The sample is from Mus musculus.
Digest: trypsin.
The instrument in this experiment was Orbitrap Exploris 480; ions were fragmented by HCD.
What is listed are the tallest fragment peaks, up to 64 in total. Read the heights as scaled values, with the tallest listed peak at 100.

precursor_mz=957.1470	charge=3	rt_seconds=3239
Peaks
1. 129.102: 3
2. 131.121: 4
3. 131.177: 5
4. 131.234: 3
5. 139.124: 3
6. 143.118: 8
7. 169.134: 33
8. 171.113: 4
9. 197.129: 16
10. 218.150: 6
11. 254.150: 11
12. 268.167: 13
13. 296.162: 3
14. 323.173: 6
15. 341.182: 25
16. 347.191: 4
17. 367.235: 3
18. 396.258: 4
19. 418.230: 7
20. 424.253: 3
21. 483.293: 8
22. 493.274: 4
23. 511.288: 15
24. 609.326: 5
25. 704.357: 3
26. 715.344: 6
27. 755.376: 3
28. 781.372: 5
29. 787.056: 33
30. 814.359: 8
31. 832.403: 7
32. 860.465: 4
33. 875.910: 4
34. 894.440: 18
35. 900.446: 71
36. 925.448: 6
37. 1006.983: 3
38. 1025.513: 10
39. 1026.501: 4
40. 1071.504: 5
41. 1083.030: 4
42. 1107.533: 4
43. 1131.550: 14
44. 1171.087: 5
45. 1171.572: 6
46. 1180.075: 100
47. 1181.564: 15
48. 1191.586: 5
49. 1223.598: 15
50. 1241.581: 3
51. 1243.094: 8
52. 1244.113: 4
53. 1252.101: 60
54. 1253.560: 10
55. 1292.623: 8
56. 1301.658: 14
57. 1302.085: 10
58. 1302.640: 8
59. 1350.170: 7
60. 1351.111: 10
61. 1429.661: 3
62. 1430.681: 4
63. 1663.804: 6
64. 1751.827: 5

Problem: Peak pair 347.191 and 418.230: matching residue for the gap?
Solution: Delta = 71.039; match: alanine (A) (residue mass 71.037).

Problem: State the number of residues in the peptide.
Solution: Its length is 28 residues.

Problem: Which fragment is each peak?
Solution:
m/z 129.102: y1-H2O
m/z 143.118: a2
m/z 169.134: int. PV-CO
m/z 171.113: b2
m/z 197.129: int. PV
m/z 218.150: y2
m/z 254.150: int. PVG
m/z 268.167: b3
m/z 341.182: int. PVGS
m/z 347.191: y3
m/z 367.235: b4
m/z 396.258: a5
m/z 418.230: y4
m/z 424.253: b5
m/z 483.293: a6
m/z 493.274: b6-H2O
m/z 511.288: b6
m/z 609.326: int. PPDSIV
m/z 715.344: y13^2+
m/z 832.403: y15^2+
m/z 860.465: y8
m/z 875.910: y16^2+
m/z 900.446: y26^3+
m/z 925.448: y17^2+
m/z 1025.513: y19^2+
m/z 1083.030: y20^2+
m/z 1131.550: y21^2+
m/z 1171.087: y22-H2O^2+
m/z 1171.572: y22-NH3^2+
m/z 1180.075: y22^2+
m/z 1191.586: y11
m/z 1223.598: y23^2+
m/z 1243.094: y24-H2O^2+
m/z 1252.101: y24^2+
m/z 1292.623: y12
m/z 1301.658: y25^2+
m/z 1350.170: y26^2+
m/z 1429.661: y13
m/z 1663.804: y15

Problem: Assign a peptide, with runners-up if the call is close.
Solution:
1) GLPVGSPPDSIVSPHHTSEDSELIAEAK (confident)